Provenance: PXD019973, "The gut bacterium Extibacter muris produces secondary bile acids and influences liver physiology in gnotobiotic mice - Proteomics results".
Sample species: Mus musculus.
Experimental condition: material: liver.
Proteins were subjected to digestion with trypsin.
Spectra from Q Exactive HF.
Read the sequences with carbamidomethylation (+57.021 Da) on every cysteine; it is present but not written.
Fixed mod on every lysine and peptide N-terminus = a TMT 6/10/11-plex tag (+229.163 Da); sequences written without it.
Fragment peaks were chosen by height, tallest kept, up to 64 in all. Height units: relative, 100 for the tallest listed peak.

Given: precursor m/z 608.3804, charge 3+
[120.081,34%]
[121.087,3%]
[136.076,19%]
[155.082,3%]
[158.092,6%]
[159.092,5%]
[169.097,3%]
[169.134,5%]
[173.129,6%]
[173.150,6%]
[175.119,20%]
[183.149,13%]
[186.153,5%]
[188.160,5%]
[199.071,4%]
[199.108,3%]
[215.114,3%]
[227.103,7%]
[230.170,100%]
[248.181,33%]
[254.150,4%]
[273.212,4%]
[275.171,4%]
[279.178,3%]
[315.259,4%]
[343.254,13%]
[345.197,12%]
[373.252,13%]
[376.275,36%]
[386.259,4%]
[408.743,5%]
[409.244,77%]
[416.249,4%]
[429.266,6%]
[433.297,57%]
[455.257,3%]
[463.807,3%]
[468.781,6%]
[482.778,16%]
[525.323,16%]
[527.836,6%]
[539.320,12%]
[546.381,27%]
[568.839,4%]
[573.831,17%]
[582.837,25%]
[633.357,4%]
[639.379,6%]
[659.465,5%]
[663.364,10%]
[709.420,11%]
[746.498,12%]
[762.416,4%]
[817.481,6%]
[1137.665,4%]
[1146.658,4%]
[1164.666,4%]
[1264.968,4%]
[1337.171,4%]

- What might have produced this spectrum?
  {"DKDFLSLIGK": 0.99}

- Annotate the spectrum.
  imm. F = 120.081, tag ion = 230.170, b1 = 345.197, y1 = 376.275, b3++ = 409.244, y2 = 433.297, b4++ = 482.778, b5++ = 539.320, y3 = 546.381, b6-H2O++ = 573.831, b6++ = 582.837, b7++ = 639.379, y4 = 659.465, y5 = 746.498, b3 = 817.481, b6-H2O = 1146.658, b6 = 1164.666

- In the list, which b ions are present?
  b1, b3, b4, b5, b6 and b7.

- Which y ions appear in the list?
  y1, y2, y3, y4 and y5.

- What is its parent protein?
  Cytochrome P450 2C40 (Cyp2c40, P56657), residues 191 to 200 (shared; other genes: 3).

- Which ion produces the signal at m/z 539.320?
  m/z 539.320 = b5++; the first 5 residues (DKDFL), charge 2+.